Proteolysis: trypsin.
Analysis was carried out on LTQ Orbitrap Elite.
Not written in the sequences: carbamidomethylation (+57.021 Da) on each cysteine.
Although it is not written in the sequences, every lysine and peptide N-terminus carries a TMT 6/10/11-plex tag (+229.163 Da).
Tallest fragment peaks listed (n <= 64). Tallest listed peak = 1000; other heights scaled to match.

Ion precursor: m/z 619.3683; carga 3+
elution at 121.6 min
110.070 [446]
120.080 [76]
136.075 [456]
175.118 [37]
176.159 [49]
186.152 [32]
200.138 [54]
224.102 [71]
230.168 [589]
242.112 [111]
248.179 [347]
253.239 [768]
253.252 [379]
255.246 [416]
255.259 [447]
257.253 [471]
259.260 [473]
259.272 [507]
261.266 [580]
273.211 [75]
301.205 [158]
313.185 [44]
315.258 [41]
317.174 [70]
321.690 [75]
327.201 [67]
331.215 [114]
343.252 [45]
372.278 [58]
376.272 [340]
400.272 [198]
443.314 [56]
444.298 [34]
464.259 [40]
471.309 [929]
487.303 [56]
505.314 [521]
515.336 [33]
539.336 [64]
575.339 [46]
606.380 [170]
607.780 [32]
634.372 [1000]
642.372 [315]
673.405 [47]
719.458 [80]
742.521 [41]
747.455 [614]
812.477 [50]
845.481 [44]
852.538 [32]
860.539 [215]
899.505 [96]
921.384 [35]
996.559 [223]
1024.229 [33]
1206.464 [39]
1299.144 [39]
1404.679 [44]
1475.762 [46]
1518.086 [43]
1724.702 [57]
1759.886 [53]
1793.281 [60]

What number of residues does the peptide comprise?
Number of residues: 13.

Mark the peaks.
376.272: y1 +K | 505.314: y2 +E | 642.372: y3 +H | 321.690: y3(2+) | 812.477: y5 +GL | 899.505: y6 +S | 996.559: y7 +P | 301.205: b1 +A | 400.272: b2 +V | 471.309: b3 +A | 634.372: b4 +Y | 747.455: b5 +L | 860.539: b6 +L | 487.303: y2-H2O | 273.211: a1 | 372.278: a2 | 443.314: a3 | 606.380: a4 | 719.458: a5 | 224.102: int PSG-H2O | 242.112: int PSG | 110.070: immonium H | 136.075: immonium Y | 230.168: tag ion

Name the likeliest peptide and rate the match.
AVAYLLPSGLHEK
Confidence: confident
Alternative assignments: none in contention

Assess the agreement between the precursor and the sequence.
The error is -7.7 ppm relative to the theoretical m/z of 619.3730.

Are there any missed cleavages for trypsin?
There are none.